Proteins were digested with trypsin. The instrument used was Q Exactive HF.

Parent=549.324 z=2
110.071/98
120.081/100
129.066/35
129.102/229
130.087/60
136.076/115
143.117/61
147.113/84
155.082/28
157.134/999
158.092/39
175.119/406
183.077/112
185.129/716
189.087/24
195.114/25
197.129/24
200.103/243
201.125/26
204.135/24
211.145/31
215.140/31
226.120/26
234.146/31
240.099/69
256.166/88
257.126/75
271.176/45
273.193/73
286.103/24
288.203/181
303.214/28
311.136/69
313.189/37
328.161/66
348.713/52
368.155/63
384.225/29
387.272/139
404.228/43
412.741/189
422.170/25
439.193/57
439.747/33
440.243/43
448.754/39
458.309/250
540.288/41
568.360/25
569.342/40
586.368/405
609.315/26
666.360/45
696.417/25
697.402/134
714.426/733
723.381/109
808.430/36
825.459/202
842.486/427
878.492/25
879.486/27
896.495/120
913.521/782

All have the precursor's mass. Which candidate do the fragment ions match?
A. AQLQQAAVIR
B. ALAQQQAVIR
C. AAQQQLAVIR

ALAQQQAVIR, candidate B. b and y ions that find a matching peak: 6 for A, 11 for B and 4 for C.

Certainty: near certain
Ions assigned: a2 = 157.134; y1-NH3 = 158.092; y1 = 175.119; b2 = 185.129; internal AQ = 200.103; b3 = 256.166; internal QQ = 257.126; y2-NH3 = 271.176; y2 = 288.203; internal LAQ = 313.189; internal AQQ = 328.161; b4 = 384.225; y3 = 387.272; y8-NH3++ = 448.754; y4 = 458.309; y5-NH3 = 569.342; y5 = 586.368; y6-NH3 = 697.402; y6 = 714.426; y7-NH3 = 825.459; y7 = 842.486; y8-NH3 = 896.495; y8 = 913.521